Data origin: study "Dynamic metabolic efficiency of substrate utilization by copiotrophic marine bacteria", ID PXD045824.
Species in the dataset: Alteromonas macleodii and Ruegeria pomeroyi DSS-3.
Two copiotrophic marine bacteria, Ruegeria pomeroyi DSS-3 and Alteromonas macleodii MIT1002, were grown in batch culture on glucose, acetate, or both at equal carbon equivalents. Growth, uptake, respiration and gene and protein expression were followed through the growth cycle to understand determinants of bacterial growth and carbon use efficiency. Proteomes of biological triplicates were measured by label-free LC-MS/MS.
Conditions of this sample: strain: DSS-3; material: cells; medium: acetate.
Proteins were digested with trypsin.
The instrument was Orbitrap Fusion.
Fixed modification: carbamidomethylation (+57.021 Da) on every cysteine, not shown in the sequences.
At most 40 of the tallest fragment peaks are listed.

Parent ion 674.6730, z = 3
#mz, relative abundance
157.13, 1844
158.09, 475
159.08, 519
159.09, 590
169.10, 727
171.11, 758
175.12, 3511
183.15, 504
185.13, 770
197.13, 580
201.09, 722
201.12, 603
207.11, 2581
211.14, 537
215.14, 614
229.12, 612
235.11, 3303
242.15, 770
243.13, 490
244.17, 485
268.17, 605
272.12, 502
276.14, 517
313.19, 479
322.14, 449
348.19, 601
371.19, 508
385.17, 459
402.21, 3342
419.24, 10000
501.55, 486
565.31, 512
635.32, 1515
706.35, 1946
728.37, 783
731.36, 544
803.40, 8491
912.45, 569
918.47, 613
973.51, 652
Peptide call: AYLAGIEAEMGLPATDPFR (99%)
Modified residues: none; Formula: C91H140N22O28S; Precursor error: +2.2 ppm; Intensity explained: 84%; Order not shown by the fragments: A1-Y2, A4-M10, G11-L12, T15-D16, P17-F18
Explained peaks:
419.24,y(3)
803.40,y(7)
175.12,y(1)
402.21,y(7) 2+
235.11,b(2)
207.11,a(2)
706.35,y(6)
157.13,internal LA-CO
635.32,y(5)
185.13,internal LA
242.15,internal LAG
171.11,internal GI
169.10,internal PA
201.09,internal EA
973.51,y(9)
215.14,internal IE-CO
268.17,internal GLP
348.19,b(3)
211.14,internal LP
371.19,internal AGIE
183.15,internal LP-CO
243.13,internal IE
158.09,y(1)-NH3
385.17,internal PATD